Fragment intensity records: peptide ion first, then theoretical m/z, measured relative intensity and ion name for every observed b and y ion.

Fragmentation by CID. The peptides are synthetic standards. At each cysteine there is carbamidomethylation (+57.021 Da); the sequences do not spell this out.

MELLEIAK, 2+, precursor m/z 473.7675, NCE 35
147.11 (1) = y1
218.15 (2) = y2
261.09 (44) = b2
331.23 (4) = y3
343.73 (1) = y6 2+
374.17 (13) = b3
460.28 (13) = y4
487.26 (2) = b4
573.36 (25) = y5
616.30 (3) = b5
686.44 (100) = y6
729.39 (1) = b6
800.42 (2) = b7
815.49 (24) = y7

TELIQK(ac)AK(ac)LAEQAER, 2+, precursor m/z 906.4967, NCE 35
304.16 (6) = y2
344.18 (9) = b3
375.20 (18) = y3
457.27 (7) = b4
503.26 (33) = y4
585.32 (4) = b5
614.34 (6) = y10 2+
632.30 (80) = y5
678.37 (18) = y11 2+
703.34 (100) = y6
719.40 (1) = b12 2+
734.91 (17) = y12 2+
755.43 (20) = b6
791.45 (20) = y13 2+
816.42 (69) = y7
826.47 (22) = b7
986.53 (52) = y8
996.57 (41) = b8
1057.56 (55) = y9
1109.66 (63) = b9
1180.69 (51) = b10
1227.67 (36) = y10
1309.74 (32) = b11
1355.73 (37) = y11
1437.79 (16) = b12
1468.81 (4) = y12
1508.83 (16) = b13
1637.87 (13) = b14

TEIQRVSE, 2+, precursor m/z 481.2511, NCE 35
148.06 (8) = y1
231.10 (61) = b2
235.09 (31) = y2
334.16 (5) = y3
344.18 (14) = b3
364.21 (3) = b6 2+
366.21 (24) = y6 2+
407.72 (26) = b7 2+
430.73 (2) = y7 2+
472.24 (86) = b4
490.26 (24) = y4
618.32 (44) = y5
628.34 (10) = b5
727.41 (49) = b6
731.40 (100) = y6
814.44 (23) = b7
860.45 (1) = y7

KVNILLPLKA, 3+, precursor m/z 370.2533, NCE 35
214.65 (28) = y4 2+
271.19 (7) = y5 2+
284.69 (27) = b5 2+
327.73 (2) = y6 2+
331.23 (1) = y3
341.24 (80) = b6 2+
342.21 (2) = b3
428.29 (100) = y4
455.30 (15) = b4
541.37 (28) = y5
568.38 (38) = b5
681.47 (15) = b6

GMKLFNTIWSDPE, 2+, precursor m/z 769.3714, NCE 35
245.11 (44) = y2
317.16 (1) = b3
346.18 (2) = b6 2+
360.14 (11) = y3
430.25 (7) = b4
447.17 (8) = y4
453.25 (1) = b8 2+
546.29 (3) = b9 2+
577.32 (15) = b5
589.80 (6) = b10 2+
633.25 (82) = y5
647.32 (7) = b11 2+
675.34 (10) = y11 2+
691.36 (14) = b6
695.84 (16) = b12 2+
740.86 (7) = y12 2+
746.34 (18) = y6
792.41 (9) = b7
847.38 (8) = y7
905.49 (79) = b8
961.43 (13) = y8
1091.57 (32) = b9
1108.49 (7) = y9
1178.60 (14) = b10
1221.58 (12) = y10
1293.63 (100) = b11

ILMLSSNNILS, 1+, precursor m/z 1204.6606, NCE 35
471.30 (1) = b4
558.33 (1) = b5
647.34 (4) = y6
734.37 (6) = y7
759.41 (3) = b7
847.45 (6) = y8
873.45 (20) = b8
978.49 (9) = y9
986.53 (100) = b9
1099.62 (65) = b10

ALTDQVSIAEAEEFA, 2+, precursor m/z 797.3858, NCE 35
237.12 (2) = y2
286.18 (2) = b3
366.17 (4) = y3
401.20 (1) = b4
495.21 (5) = y4
529.26 (5) = b5
566.25 (16) = y5
628.33 (34) = b6
695.29 (26) = y6
715.36 (7) = b7
766.33 (100) = y7
828.45 (45) = b8
879.41 (10) = y8
899.48 (18) = b9
966.44 (40) = y9
1028.53 (26) = b10
1065.51 (7) = y10
1099.56 (10) = b11
1193.57 (2) = y11
1228.61 (13) = b12
1308.60 (3) = y12
1357.65 (20) = b13

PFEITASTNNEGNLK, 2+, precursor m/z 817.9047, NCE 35
245.13 (8) = b2
260.20 (2) = y2
374.24 (43) = y3
431.26 (19) = y4
487.26 (30) = b4
488.74 (3) = y9 2+
560.30 (10) = y5
574.78 (3) = y11 2+
588.30 (19) = b5
631.32 (5) = y12 2+
659.34 (29) = b6
674.35 (14) = y6
695.84 (10) = y13 2+
746.37 (14) = b7
769.38 (5) = y14 2+
788.39 (38) = y7
847.42 (3) = b8
889.44 (49) = y8
961.46 (5) = b9
976.47 (100) = y9
1047.51 (71) = y10
1075.51 (3) = b10
1148.55 (87) = y11
1204.55 (8) = b11
1261.64 (25) = y12
1375.61 (5) = b13
1390.68 (16) = y13
1488.70 (6) = b14